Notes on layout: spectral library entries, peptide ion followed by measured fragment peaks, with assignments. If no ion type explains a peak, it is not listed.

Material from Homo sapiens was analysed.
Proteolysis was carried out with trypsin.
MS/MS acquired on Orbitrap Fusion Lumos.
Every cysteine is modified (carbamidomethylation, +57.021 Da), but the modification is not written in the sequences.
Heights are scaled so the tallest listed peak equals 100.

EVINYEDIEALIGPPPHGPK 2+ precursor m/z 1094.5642
(229.1181, 25) b(2)
(632.3513, 53) y(6)
(729.4067, 76) y(7)
(786.4216, 100) y(8)
(899.5084, 38) y(9)
(1012.5925, 43) y(10)
(1083.6184, 32) y(11)
(1212.6816, 30) y(12)
(1440.7657, 27) y(14)
(1569.8457, 32) y(15)
Est. probability: 99%

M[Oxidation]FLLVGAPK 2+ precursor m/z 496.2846
(120.0802, 36) imm. F
(129.1016, 39) y(1)-H2O
(130.0859, 9) y(1)-NH3
(147.1124, 14) y(1)
(226.1182, 27) internal-GAP
(226.1537, 19) y(2)-H2O
(231.1116, 15) b(2)-CH4SO
(244.1649, 100) y(2)
(267.1155, 91) a(2)
(295.1095, 40) b(2)
(372.2241, 45) y(4)
(408.1940, 50) b(3)
(464.2870, 69) precursor-CH4SO++
(471.2908, 48) y(5)
(584.3762, 84) y(6)
(697.4598, 93) y(7)
(844.5192, 19) y(8)
Est. probability: 99%

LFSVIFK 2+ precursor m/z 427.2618
(120.0803, 100) imm. F
(129.1019, 12) y(1)-H2O
(147.1123, 17) y(1)
(233.1639, 72) a(2)
(261.1614, 9) b(2)
(294.1805, 57) y(2)
(300.1927, 15) internal-SVI
(407.2643, 21) y(3)
(447.2639, 7) b(4)
(593.3652, 58) y(5)
(740.4321, 38) y(6)
Est. probability: 98%

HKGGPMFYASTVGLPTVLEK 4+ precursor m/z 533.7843
(173.1281, 6) internal-TV-CO
(181.0970, 9) internal-PT-H2O
(183.1124, 5) internal-TV-H2O
(199.1074, 6) internal-PT
(201.1224, 8) internal-TV
(280.1654, 9) internal-PTV-H2O
(286.1222, 21) internal-GPM
(298.1757, 11) internal-PTV
(343.7073, 39) y(6)++
(389.2394, 15) y(3)
(411.2609, 7) internal-LPTV
(459.7170, 11) b(8)++
(488.3103, 8) y(4)
(495.2361, 11) b(9)++
(529.7496, 8) b(10)-H2O++
(538.7523, 5) b(10)++
(540.3004, 8) internal-PTVLE
(580.2700, 20) b(11)-H2O++
(589.2716, 10) b(11)++
(589.3553, 13) y(5)
(658.3091, 8) b(13)-H2O++
(667.3198, 10) b(13)++
(686.4075, 100) y(6)
(755.3632, 10) b(7)
(799.4946, 7) y(7)
(856.5156, 29) y(8)
(989.4620, 7) b(9)
(1160.5238, 5) b(11)-NH3
Est. probability: 99%